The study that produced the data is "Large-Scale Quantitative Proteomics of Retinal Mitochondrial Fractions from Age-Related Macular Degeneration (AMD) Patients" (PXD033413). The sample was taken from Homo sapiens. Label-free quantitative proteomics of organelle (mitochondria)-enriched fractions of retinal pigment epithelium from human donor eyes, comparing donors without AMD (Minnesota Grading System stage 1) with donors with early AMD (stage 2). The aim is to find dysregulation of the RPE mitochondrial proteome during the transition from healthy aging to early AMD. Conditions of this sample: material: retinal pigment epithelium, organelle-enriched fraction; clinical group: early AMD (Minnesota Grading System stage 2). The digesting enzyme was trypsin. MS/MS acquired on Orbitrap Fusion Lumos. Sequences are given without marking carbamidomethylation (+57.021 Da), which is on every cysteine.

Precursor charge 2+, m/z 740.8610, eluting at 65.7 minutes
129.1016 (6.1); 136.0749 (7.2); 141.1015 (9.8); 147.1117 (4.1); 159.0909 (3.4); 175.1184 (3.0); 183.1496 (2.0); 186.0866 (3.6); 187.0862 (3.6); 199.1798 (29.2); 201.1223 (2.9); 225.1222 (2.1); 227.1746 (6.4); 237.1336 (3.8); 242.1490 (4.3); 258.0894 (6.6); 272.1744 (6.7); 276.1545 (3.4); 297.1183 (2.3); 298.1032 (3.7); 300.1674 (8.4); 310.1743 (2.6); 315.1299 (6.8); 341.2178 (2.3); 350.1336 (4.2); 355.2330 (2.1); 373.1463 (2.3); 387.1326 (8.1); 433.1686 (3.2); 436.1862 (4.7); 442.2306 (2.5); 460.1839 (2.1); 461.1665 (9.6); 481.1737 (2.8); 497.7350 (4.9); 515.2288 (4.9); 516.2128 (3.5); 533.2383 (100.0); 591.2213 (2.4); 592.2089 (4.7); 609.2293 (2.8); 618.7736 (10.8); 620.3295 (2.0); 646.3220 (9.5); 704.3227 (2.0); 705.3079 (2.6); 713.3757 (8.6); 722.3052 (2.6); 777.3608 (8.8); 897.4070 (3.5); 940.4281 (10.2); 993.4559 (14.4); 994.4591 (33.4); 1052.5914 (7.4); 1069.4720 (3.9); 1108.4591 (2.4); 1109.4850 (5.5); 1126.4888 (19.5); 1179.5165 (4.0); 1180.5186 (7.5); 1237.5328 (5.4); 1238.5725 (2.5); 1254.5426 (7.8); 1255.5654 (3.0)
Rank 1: LIQGEYMIPCEK - 0.99
Modified residues: only the fixed ones; Formula: C65H105N15O20S2; Theoretical neutral mass: 1479.7102 Da; Error: -1.8 ppm; Matched intensity: 59%; Source protein: Cathepsin D (CTSD, P07339); Protein positions: 320-331; Species: Homo sapiens
Peak assignments: 147.11 [y1 +K] | 276.15 [y2 +E] | 436.19 [y3 +C] | 533.24 [y4 +P] | 646.32 [y5 +I] | 777.36 [y6 +M] | 940.43 [y7 +Y] | 1069.47 [y8 +E] | 1126.49 [y9 +G] | 1254.54 [y10 +Q] | 227.17 [b2 +LI] | 355.23 [b3 +Q] | 129.10 [y1-H2O] | 515.23 [y4-H2O] | 516.21 [y4-NH3] | 618.77 [y10-H2O++] | 199.18 [a2] | 186.09 [internal QG] | 242.15 [internal IQ] | 258.09 [internal PC] | 297.12 [internal QGE-H2O] | 315.13 [internal QGE] | 350.13 [internal GEY] | 387.13 [internal PCE] | 481.17 [internal GEYM] | 136.07 [imm(Y)]